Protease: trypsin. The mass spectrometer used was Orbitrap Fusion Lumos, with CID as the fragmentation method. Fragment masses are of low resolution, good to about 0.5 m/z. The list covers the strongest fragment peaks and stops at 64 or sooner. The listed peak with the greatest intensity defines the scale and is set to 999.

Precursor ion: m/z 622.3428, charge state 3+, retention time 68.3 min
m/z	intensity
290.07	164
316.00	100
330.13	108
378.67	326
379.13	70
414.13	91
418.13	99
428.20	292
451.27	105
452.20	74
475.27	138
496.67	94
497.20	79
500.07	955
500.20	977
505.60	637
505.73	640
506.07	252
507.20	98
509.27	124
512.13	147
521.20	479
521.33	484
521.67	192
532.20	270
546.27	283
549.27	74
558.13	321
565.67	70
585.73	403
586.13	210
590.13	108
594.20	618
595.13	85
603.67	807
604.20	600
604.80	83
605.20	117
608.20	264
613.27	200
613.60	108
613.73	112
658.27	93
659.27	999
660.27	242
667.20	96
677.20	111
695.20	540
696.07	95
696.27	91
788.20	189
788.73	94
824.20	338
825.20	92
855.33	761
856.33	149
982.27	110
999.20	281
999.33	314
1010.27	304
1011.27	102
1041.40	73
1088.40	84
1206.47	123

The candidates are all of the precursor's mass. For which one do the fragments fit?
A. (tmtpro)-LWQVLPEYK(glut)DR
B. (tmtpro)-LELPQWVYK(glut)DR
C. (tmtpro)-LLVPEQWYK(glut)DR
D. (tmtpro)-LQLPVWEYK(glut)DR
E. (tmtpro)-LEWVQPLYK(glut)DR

Answer: D ((tmtpro)-LQLPVWEYK(glut)DR). b and y ions matched: 8 for A, 7 for B, 7 for C, 14 for D and 6 for E.

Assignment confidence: probable, 90%
Ion assignments:
290.07	y2
379.13	b4++
418.13	b1
428.20	b5++
496.67	y6-H2O++
505.73	y6++
512.13	b6-H2O++
521.33	b6++
532.20	y3
546.27	b2 or y7-H2O++
585.73	b7++
603.67	y8++
658.27	b8-H2O++
659.27	b3
667.20	b8++
677.20	y4-H2O
695.20	y4
696.07	y4 isotope
788.20	b9++
824.20	y5
825.20	y5 isotope
855.33	b5
856.33	b5 isotope
1010.27	y6
1011.27	y6 isotope
1041.40	b6
1206.47	y8